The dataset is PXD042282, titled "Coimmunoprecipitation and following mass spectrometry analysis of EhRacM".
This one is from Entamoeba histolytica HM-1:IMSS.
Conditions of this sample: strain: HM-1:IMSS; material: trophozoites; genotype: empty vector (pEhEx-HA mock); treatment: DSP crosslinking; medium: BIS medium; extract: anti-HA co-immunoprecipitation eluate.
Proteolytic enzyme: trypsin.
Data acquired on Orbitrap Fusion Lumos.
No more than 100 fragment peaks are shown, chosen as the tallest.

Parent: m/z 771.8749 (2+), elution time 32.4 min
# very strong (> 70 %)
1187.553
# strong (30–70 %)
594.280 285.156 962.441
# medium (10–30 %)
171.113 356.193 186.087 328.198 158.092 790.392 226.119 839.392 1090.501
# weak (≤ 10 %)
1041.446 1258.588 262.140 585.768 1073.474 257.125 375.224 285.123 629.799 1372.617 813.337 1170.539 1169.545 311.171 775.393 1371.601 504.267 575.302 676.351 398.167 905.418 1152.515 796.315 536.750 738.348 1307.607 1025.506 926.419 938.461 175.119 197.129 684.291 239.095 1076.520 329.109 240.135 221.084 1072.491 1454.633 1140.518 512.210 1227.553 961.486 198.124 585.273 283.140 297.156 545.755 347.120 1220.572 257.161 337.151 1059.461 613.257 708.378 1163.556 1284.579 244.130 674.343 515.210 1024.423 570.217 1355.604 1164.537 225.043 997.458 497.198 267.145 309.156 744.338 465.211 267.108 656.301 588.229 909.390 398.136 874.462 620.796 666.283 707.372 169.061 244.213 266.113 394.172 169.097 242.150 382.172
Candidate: VANAPQGDNTAELDK (99%)
PTMs: none
Formula: C63H103N19O26
Precursor error: +2.0 ppm
Cleavages seen: 12 of 14
Protein match: TolA-like protein, putative (EHI_052780, C4M3R7)
Taxon: Entamoeba histolytica
Fragment ions: 158.092: AN-CO internal, 169.097: AP internal, 171.113: b2, 186.087: AN internal, 198.124: PQ-CO internal, 226.119: PQ internal, 244.130: y2-H2O, 257.125: ANA internal, 257.161: a3, 262.140: y2, 267.145: b3-H2O, 283.140: NAP internal, 285.156: b3, 297.156: APQ internal, 328.198: a4, 356.193: b4, 375.224: y3, 398.167: PQGD internal, 504.267: y4, 512.210: PQGDN internal, 536.750: y10-H2O(2+), 545.755: y10(2+), 575.302: y5, 585.273: y11-H2O(2+), 585.768: y11-NH3(2+), 594.280: y11(2+), 613.257: PQGDNT internal, 620.796: y12-H2O(2+), 629.799: y12(2+), 676.351: y6, 790.392: y7, 905.418: y8, 962.441: y9, 1072.491: y10-H2O, 1073.474: y10-NH3, 1090.501: y10, 1169.545: y11-H2O, 1170.539: y11-H2O M+1, 1187.553: y11, 1258.588: y12, 1355.604: y13-NH3